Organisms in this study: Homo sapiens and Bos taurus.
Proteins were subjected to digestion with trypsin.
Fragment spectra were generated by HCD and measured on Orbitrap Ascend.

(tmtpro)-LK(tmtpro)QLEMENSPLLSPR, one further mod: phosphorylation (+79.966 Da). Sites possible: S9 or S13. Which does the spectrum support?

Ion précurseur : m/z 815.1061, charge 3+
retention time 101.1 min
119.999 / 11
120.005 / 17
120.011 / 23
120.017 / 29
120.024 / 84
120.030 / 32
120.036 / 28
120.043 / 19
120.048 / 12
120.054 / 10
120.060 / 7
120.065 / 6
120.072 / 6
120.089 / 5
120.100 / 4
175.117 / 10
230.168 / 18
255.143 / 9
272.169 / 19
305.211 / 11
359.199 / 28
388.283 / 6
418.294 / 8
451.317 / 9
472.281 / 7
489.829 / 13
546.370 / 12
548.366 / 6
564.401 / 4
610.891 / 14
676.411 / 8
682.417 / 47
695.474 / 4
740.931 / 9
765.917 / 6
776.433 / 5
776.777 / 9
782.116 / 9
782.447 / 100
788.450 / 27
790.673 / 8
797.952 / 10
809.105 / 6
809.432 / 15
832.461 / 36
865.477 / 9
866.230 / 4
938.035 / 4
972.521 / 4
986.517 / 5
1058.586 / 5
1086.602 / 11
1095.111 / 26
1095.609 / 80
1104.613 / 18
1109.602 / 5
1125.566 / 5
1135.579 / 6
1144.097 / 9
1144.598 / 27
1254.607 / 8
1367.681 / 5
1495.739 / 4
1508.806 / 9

Agreement with y3 at 359.199, y4 at 472.281 and y6 at 682.417 is found for S9 but not for S13. The modification is assigned to S9: (tmtpro)-LK(tmtpro)QLEMENS(ph)PLLSPR.

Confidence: 99%
Assignments:
175.117 y1
255.143 y2-NH3
272.169 y2
305.211 cleaved tag
359.199 y3
418.294 b1
472.281 y4
489.829 b3++
546.370 b4++
610.891 b5++
676.411 b6++
682.417 y6
740.931 b7++
782.447 p-H3PO4+++
797.952 b8++
809.105 p-H2O+++
809.432 p-NH3+++
832.461 b9-H3PO4++
865.477 y8-H3PO4
986.517 b11++
1125.566 y10-H3PO4
1254.607 y11-H3PO4
1367.681 y12-H3PO4
1495.739 y13-H3PO4